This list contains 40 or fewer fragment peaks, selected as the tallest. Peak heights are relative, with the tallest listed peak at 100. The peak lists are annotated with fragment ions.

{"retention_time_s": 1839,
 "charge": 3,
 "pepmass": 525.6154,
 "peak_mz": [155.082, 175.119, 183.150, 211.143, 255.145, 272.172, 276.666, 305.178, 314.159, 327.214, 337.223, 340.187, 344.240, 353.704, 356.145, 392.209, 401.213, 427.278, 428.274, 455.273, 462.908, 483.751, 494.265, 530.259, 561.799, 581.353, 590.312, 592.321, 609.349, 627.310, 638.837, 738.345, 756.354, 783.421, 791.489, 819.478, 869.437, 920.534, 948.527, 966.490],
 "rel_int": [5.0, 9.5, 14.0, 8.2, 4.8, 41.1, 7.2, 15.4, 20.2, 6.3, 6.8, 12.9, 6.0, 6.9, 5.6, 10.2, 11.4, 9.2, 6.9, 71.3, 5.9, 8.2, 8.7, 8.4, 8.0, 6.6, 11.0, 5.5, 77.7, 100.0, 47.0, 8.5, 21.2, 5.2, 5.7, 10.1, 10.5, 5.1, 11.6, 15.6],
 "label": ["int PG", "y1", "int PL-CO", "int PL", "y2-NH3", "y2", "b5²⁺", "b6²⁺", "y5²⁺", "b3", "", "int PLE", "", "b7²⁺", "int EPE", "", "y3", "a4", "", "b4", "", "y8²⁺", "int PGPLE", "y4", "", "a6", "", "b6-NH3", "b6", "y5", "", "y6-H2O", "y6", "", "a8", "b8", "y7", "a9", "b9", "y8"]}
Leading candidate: RVAQPGPLEPEEPR
How sure: near certain
Mods: none; Molecular formula: C68H111N21O22; Calculated mass: 1573.8213 Da; Backbone bonds with an ion: 11 of 13; Protein: DDRGK domain-containing protein 1 (DDRGK1, Q96HY6); Protein's organism: Homo sapiens; Residues the ladder does not order: R1-A3

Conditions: The sample is from Homo sapiens. MS/MS fragmentation: HCD.